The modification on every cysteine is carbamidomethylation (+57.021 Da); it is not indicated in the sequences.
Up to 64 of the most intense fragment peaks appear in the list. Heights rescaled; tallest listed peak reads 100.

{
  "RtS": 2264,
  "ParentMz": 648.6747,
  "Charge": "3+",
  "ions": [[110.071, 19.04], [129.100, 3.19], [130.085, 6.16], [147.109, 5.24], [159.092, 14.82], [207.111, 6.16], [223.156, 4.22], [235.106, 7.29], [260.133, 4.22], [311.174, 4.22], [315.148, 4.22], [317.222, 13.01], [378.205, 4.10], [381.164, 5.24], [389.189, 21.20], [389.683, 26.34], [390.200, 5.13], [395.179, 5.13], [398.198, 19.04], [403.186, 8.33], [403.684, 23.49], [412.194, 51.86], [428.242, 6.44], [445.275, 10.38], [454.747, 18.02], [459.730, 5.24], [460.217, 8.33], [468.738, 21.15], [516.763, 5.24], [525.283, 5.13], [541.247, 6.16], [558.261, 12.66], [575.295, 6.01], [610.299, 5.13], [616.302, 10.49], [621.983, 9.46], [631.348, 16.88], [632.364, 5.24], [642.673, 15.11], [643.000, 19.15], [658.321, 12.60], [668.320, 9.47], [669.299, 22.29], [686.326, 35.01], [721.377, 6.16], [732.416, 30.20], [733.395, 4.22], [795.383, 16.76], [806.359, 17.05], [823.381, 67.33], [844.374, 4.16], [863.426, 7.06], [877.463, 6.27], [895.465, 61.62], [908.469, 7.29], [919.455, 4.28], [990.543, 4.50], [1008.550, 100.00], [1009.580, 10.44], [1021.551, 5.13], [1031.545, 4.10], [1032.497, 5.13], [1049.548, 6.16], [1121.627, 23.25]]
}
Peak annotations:
317.222: y3 +GLK
445.275: y4 +Q
631.348: y5 +W
732.416: y6 +T
895.465: y7 +Y
1008.550: y8 +I
1121.627: y9 +I
908.469: y15++
558.261: b5
686.326: b6 +Q
823.381: b7 +H
412.194: b7++
468.738: b8++ +I
1049.548: b9 +I
525.283: b9++
130.085: y1-NH3
428.242: y4-NH3
877.463: y7-H2O
990.543: y8-H2O
541.247: b5-NH3
668.320: b6-H2O
669.299: b6-NH3
806.359: b7-NH3
403.186: b7-H2O++
403.684: b7-NH3++
919.455: b8-NH3
459.730: b8-H2O++
460.217: b8-NH3++
1031.545: b9-H2O
516.763: b9-NH3++
795.383: a7
1021.551: a9
642.673: p-H2O+++
643.000: p-NH3+++
378.205: int. IYT
110.071: imm H
159.092: imm W
Possible peptides:
- QGSREQHIIYTWQGLK - very high
Monoisotopic mass: 1943.0013 Da; Mass error: +0.5 ppm; Matched intensity: 76%; Bond coverage: 10 of 15; Stretches of unproven order: G2-E5, G14-K16

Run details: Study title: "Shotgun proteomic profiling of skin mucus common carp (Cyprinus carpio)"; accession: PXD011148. Derived from Cyprinus carpio. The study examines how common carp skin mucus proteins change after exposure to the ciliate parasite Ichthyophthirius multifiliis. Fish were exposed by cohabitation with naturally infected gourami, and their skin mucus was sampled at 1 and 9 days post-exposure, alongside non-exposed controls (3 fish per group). Recorded for this sample: material: skin mucus; treatment: Ichthyophthirius multifiliis exposure by cohabitation; time: 1 day post-exposure; group: exposed 1 day. The protease used was trypsin. Instrument | TripleTOF 5600.